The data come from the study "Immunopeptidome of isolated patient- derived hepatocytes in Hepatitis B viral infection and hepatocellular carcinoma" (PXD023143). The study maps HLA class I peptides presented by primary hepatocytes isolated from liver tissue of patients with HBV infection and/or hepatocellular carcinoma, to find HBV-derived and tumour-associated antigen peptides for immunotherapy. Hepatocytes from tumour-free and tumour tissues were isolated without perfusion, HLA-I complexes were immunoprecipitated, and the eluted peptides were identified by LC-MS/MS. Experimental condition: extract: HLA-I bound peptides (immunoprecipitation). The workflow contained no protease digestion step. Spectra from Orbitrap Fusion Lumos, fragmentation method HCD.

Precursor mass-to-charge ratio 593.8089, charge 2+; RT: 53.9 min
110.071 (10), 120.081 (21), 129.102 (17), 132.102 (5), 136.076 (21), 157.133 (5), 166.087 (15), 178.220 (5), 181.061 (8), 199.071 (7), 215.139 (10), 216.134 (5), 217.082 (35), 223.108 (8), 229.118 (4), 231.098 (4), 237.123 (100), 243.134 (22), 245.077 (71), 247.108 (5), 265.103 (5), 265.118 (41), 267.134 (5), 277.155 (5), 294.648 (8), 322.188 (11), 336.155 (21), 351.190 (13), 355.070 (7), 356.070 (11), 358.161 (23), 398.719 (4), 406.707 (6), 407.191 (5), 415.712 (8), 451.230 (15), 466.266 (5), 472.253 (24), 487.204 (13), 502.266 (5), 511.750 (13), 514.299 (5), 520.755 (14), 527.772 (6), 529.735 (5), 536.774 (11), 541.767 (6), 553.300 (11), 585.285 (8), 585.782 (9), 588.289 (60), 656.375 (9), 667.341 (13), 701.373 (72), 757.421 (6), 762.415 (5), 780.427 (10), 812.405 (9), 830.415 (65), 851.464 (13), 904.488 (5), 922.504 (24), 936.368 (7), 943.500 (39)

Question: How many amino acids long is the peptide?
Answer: 11 residues.

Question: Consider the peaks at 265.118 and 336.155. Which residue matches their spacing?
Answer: It works out to 71.037, which fits alanine (A) (residue mass 71.037).

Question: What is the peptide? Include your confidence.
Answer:
1. TYAALNSKATF: 99%

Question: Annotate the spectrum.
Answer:
- imm F, 120.081
- imm Y, 136.076
- y_1, 166.087
- a_2, 237.123
- b_2-18, 247.108
- b_2, 265.118
- y_2, 267.134
- y_5^2+, 277.155
- b_3, 336.155
- b_4, 407.191
- y_4, 466.266
- b_5-18, 502.266
- y_5, 553.300
- y_6, 667.341
- y_7-18, 762.415
- y_7, 780.427
- y_8, 851.464
- y_9-18, 904.488
- y_9, 922.504

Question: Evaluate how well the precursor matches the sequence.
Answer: The theoretical m/z is 593.8088, which gives an error of +0.2 ppm.

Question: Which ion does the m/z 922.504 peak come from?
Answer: mz=922.504; ion=y_9; description=the last 9 residues (AALNSKATF), charge 1+